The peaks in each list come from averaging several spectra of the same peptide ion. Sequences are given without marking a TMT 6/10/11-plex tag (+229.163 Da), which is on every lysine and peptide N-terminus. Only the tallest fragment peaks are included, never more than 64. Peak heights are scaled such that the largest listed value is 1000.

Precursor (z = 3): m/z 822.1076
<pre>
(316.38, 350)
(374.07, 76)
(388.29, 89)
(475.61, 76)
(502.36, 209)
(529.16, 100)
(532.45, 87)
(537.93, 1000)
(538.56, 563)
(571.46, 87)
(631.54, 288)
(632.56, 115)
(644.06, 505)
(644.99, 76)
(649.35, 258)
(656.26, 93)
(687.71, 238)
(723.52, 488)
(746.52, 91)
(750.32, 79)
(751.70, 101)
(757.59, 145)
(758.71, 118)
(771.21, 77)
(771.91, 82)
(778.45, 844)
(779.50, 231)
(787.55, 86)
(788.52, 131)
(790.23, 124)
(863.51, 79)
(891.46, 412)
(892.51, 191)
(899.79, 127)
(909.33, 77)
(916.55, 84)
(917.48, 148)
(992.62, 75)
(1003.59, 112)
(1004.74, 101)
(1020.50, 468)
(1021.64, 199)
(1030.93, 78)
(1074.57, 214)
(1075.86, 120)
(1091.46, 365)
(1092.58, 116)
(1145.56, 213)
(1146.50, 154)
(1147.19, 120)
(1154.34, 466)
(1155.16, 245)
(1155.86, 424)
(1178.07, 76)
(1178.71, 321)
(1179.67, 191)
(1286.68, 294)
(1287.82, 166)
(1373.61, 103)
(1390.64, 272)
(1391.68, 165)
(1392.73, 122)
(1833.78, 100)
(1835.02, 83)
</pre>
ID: GTNFEIEASPDASVADVKR
Confidence: high
Chemical formula: C101[13C]8H176N26[15N]2O36
Stretches of unproven order: G1-T2, P10-D11, V14-A15
Matched peaks:
y3²⁺	316.38
y4²⁺	374.07
b2	388.29
b3	502.36
y2	532.45
y8²⁺	537.93
y3	631.54
y3 M+1	632.56
y10²⁺	644.06
b4	649.35
y11²⁺	687.71
y4	746.52
a5	750.32
b5	778.45
b5 M+1	779.50
y13²⁺	787.55
a6	863.51
b6	891.46
b6 M+1	892.51
y6	916.55
b16²⁺	917.48
a7	992.62
y7	1003.59
b7	1020.50
b7 M+1	1021.64
y8	1074.57
b8	1091.46
b8 M+1	1092.58
b18²⁺	1145.56
b9	1178.71
b9 M+1	1179.67
y10	1286.68
y10 M+1	1287.82
y11	1373.61
b11	1390.64
b11 M+1	1391.68
b16	1833.78

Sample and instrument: Taxonomy: Zea mays. Fragmentation: CID. Fragment tolerance: 0.5 m/z.